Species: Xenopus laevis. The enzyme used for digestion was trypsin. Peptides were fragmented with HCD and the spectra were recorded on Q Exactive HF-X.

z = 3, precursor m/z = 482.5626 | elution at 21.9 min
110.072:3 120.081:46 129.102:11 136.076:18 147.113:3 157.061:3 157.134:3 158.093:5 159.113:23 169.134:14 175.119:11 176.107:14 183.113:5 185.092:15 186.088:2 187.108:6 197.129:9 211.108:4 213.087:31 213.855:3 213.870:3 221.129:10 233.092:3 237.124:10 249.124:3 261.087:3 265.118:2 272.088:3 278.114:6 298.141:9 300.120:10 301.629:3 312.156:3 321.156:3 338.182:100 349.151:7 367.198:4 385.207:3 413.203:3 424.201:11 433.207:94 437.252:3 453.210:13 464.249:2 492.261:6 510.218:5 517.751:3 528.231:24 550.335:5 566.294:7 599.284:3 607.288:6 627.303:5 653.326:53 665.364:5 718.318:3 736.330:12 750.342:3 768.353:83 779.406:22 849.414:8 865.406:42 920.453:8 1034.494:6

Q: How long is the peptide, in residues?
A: 12 amino acid residues.

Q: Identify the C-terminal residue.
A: Lysine [K].

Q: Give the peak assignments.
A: 120.081 imm(F) | 136.076 imm(Y) | 736.330 y6 | 129.102 y1-H2O | 221.129 a2 | 849.414 y7 | 920.453 y8 | 607.288 y5 | 492.261 y4 | 1034.494 y9 | 718.318 y6-H2O | 147.113 y1 | 517.751 y9++ | 249.124 b2 | 599.284 y10++

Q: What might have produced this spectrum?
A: FTYNALEDGC[+57.0215]KK, probability 99%
Probable co-eluting peptide: VPDSIDYR, 2+, precursor 482.74. Ions: 175.119 y1 | 197.129 b2 | 312.156 b3 | 338.182 y2 | 453.210 y3 | 566.294 y4 | 627.303 b6 | 653.326 y5 | 768.353 y6 | 865.406 y7